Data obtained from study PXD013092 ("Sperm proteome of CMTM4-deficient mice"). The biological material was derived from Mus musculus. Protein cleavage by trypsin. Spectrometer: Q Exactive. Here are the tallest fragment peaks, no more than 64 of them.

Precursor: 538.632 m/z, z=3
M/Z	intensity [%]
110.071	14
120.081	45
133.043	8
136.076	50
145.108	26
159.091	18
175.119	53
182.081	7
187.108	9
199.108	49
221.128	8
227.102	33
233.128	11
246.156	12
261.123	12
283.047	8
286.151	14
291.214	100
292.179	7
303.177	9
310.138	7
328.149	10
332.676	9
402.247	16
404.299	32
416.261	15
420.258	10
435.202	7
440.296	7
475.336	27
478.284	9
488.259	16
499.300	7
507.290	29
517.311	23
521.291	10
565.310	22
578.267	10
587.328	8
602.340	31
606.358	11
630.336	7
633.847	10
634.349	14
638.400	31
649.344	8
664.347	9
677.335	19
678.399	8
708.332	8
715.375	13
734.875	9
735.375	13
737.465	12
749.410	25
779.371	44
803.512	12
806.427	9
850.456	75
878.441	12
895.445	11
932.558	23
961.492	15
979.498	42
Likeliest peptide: [+144.1021]-SLGYLC[+57.0215]GLVSEK[+144.1021]
How sure: near certain, 99%
PTMs: an iTRAQ 4-plex tag on the N-terminus, carbamidomethylation on C6 and an iTRAQ 4-plex tag on K12
Backbone bonds with an ion: 8 of 11
Protein's organism: Mus musculus
Neutral mass: 1612.874 Da
Order taken from the database: S1-G3, C6-G7
Marked peaks: imm. C(cam) (133.043) | imm. Y (136.076) | cleaved tag (145.108) | y1 (291.214) | b3 (402.247) | y2 (420.258) | y3 (507.290) | b4 (565.310) | y4 (606.358) | b5 (678.399) | b7 (895.445)